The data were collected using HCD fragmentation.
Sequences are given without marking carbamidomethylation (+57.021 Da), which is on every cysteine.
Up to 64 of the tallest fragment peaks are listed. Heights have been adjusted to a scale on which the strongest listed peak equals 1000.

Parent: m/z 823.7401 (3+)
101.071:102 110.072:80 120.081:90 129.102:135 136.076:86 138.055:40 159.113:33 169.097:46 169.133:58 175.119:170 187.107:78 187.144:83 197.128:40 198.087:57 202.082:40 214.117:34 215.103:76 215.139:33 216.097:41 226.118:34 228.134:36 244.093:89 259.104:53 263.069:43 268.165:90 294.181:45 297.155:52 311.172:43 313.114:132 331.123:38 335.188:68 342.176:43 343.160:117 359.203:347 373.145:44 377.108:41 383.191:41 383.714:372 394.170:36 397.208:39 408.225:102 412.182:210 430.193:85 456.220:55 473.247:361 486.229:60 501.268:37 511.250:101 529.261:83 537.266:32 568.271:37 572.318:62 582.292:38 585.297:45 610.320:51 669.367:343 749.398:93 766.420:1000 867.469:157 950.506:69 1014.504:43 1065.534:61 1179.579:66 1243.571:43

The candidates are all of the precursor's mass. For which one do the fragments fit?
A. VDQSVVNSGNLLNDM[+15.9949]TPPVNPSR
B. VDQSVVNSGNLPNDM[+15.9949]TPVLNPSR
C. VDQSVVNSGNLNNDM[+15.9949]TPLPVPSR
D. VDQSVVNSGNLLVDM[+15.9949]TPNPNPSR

Candidate A: VDQSVVNSGNLLNDM[+15.9949]TPPVNPSR. The matched b and y ions number 15 for A, 7 for B, 6 for C and 8 for D.

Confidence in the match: secure
Peaks accounted for: y1 175.119, y3 359.203, y4 473.247, y5 572.318, y6 669.367, y6(2+) 335.188, y7 766.420, y7(2+) 383.714, y8 867.469, y9 1014.504, y11 1243.571, b2 215.103, b3 343.160, b4 430.193, b5 529.261, y3-17 342.176, y4-17 456.220, y7-17 749.398, y9-64 950.506, y10-64 1065.534, y11-64 1179.579, b4-18 412.182, b5-18 511.250, b6-18 610.320, a2 187.107, a5 501.268, int PV-28 169.133, int PV 197.128, int QS-18 198.087, int NS 202.082, int VN 214.117, int QS 216.097, int NL 228.134, int DQ 244.093, int NSG 259.104, int DM[+15.9949] 263.069, int PPV 294.181, int PVN 311.172, int DQS-18 313.114, int DQS 331.123, int NSGN 373.145, int PPVN 408.225, imm Q 101.071